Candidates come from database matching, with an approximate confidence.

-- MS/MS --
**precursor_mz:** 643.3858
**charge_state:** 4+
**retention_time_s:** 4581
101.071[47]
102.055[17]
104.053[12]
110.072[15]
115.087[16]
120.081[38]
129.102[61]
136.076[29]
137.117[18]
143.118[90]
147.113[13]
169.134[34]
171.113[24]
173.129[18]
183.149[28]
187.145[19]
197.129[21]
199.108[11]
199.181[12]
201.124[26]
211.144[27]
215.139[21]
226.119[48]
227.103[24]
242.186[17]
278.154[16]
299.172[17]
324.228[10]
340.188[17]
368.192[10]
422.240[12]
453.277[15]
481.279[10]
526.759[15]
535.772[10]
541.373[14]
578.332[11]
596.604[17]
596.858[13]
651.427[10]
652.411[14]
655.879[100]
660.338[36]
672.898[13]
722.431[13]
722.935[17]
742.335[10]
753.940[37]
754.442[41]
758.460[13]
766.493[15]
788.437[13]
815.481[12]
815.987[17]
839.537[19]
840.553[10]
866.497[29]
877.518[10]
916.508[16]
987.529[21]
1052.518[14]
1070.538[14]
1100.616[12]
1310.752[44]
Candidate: GIQSILKVPQPVPLIAQKPVGEMK (confidence 99%)
Modified residues: none | Chemical formula: C118H204N30O31S | Matched intensity: 49% | Species: Homo sapiens | Precursor neutral mass: 2569.514 Da
Peaks accounted for:
147.113 y1
278.154 y2
660.338 y6
788.437 y7
987.529 y9
1100.616 y10
1310.752 y12
655.879 y12++
753.940 y14++
866.497 y16++
171.113 b2
299.172 b3
839.537 b8
129.102 y1-H2O
368.192 b4-H2O
481.279 b5-H2O
143.118 a2
324.228 int(PLI)
422.240 int(VPQP)
101.071 imm Q
102.055 imm E
104.053 imm M
754.442 y14++ isotope

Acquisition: The sample was sourced from Homo sapiens. The sample: extract: whole proteome; method: triplex SILAC (light/medium/heavy), basic reversed-phase fractionation, Q Exactive; silac mix: light DMSO, medium lenalidomide 1 uM, heavy lenalidomide 10 uM; fraction: 06. Digestion of the proteins employed trypsin. Fragment ions were generated by HCD.